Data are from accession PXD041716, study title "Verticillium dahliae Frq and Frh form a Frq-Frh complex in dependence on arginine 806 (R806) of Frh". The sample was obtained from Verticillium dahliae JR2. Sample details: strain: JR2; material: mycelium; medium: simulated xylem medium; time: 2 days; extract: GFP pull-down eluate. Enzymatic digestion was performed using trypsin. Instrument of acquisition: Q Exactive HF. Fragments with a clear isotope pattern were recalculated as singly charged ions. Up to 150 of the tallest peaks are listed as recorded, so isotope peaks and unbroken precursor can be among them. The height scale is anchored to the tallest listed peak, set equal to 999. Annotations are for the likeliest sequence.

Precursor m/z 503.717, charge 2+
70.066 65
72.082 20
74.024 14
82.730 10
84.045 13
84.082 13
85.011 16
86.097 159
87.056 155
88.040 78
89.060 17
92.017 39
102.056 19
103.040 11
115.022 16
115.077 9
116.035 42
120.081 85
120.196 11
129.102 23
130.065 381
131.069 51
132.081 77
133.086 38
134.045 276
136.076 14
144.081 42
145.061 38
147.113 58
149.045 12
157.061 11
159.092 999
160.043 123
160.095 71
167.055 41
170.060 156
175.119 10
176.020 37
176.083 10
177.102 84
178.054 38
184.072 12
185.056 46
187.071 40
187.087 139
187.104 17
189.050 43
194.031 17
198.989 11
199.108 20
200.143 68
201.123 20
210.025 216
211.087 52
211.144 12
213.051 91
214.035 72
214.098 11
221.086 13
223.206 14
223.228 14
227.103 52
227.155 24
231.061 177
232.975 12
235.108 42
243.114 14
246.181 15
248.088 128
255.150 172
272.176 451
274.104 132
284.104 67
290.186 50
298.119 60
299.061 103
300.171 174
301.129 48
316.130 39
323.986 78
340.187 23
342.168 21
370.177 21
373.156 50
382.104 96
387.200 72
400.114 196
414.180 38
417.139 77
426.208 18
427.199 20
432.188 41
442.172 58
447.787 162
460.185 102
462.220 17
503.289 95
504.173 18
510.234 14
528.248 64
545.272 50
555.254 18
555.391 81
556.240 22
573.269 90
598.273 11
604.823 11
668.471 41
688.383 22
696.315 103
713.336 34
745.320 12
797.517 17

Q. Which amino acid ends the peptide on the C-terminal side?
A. Aspartate (D)

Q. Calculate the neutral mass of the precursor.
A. Multiplying (m/z − 1.00728) by 2 gives a neutral mass of 1005.419 Da.

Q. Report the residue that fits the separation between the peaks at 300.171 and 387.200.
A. The step is 87.029; serine (S) has residue mass 87.032 and matches it.

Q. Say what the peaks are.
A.
  134.045 y1 +D
  248.088 y2 +N
  300.171 b2 +WL
  387.200 b3 +S
  573.269 b5 +GE
  116.035 y1-H2O
  231.061 y2-NH3
  417.139 y3-NH3
  555.254 b5-H2O
  272.176 a2
  545.272 a5
  274.104 internal SGE
  460.185 internal SGEW
  84.045 imm(E-H2O)
  86.097 imm(L/I)
  87.056 imm(N)
  88.040 imm(D)
  102.056 imm(E)
  159.092 imm(W)
  160.095 imm(W) 13C

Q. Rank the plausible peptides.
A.
#1 WLSGEWND (0.95)